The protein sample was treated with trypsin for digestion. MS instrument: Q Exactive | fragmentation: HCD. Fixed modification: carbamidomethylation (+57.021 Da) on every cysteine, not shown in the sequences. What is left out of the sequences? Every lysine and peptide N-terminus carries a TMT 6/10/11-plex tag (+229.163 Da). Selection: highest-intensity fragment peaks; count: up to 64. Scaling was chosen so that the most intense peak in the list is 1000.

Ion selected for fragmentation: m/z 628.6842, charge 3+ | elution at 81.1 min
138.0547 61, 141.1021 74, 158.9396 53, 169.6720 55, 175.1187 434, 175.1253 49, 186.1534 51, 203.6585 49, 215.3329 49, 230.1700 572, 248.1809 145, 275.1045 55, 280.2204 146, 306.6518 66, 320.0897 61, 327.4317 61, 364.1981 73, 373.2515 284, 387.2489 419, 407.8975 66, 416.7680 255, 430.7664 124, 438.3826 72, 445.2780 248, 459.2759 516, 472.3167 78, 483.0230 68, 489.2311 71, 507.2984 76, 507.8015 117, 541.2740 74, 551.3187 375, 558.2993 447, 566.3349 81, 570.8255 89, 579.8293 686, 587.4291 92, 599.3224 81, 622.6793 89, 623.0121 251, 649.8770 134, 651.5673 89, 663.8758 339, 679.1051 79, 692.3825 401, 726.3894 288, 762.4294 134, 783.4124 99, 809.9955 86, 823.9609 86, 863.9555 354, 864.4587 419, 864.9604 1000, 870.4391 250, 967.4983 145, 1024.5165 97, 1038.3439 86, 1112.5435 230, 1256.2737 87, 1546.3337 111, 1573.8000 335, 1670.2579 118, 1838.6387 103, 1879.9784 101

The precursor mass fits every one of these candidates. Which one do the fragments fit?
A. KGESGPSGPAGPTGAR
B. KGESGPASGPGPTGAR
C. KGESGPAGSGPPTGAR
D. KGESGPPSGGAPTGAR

Selected: A, KGESGPSGPAGPTGAR.

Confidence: 99%
Marked peaks: 175.12: y1, 558.30: y6, 726.39: y8, 783.41: y9, 870.44: y10, 967.50: y11, 1024.52: y12, 587.43: b1, 387.25: b3++, 430.77: b4++, 459.28: b5++, 507.80: b6++, 551.32: b7++, 579.83: b8++, 663.88: b10++, 692.38: b11++, 541.27: y6-NH3, 570.83: b8-H2O++, 622.68: p-H2O+++, 623.01: p-NH3+++, 230.17: tag ion